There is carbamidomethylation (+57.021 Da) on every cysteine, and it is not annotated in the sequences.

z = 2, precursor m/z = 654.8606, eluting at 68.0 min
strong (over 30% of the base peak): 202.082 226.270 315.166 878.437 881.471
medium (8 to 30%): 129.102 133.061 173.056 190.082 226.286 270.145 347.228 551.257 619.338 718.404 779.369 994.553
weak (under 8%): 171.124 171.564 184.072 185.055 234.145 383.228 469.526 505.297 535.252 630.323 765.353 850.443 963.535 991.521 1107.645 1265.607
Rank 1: SNLLYVNSAISK (very high, 99%)
Modifications: none | Calculated mass: 1307.7085 Da | Precursor error: -1.4 ppm | Intensity explained: 54% | Backbone bonds with an ion: 8 of 11 | Observed mass: 1307.707 Da | Residues whose order the peaks leave open: S1-N2, S8-A9, S11-K12
Annotation: y1-H2O = 129.10, b2-H2O = 184.07, b2-NH3 = 185.06, b2 = 202.08, y2 = 234.15, b3 = 315.17, y3 = 347.23, y5 = 505.30, y6 = 619.34, y7 = 718.40, y8 = 881.47, y9 = 994.55, y10 = 1107.65

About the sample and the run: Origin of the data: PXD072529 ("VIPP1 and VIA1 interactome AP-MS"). Species in the dataset: Synechocystis sp. PCC 6803 and Chlamydomonas reinhardtii. The sample: extract: co-immunoprecipitation eluate, in-gel trypsin digest. Enzyme used for proteolysis: trypsin. Fragmentation: HCD.